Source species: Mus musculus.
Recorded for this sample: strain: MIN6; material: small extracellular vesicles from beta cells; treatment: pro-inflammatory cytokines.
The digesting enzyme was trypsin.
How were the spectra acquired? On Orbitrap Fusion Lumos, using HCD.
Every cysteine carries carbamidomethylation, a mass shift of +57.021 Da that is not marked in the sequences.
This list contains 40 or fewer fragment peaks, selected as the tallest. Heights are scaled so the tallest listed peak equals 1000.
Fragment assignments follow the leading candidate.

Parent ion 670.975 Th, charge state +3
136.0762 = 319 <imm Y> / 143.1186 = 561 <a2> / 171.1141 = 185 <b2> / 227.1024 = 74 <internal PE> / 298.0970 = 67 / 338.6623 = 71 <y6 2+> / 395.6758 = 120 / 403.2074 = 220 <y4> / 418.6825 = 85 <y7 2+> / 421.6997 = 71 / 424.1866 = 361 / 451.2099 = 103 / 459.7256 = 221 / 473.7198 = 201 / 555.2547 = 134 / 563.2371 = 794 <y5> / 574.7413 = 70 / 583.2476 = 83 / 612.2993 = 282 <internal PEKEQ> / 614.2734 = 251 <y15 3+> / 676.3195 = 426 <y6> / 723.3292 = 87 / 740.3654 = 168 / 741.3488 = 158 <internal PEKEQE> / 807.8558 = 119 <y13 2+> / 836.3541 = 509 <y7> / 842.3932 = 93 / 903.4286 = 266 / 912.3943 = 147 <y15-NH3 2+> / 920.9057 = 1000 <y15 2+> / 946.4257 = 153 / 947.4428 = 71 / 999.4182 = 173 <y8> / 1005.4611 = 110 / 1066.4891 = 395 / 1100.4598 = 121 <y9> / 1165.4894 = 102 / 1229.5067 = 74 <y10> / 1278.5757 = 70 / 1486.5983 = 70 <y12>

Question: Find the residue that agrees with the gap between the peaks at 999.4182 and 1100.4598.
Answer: The spacing of 101.0416 matches threonine (T), whose residue mass is 101.0477.

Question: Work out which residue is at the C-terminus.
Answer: Arginine, R.

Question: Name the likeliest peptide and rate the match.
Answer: AVPEKEQETYCICGNGR (99%)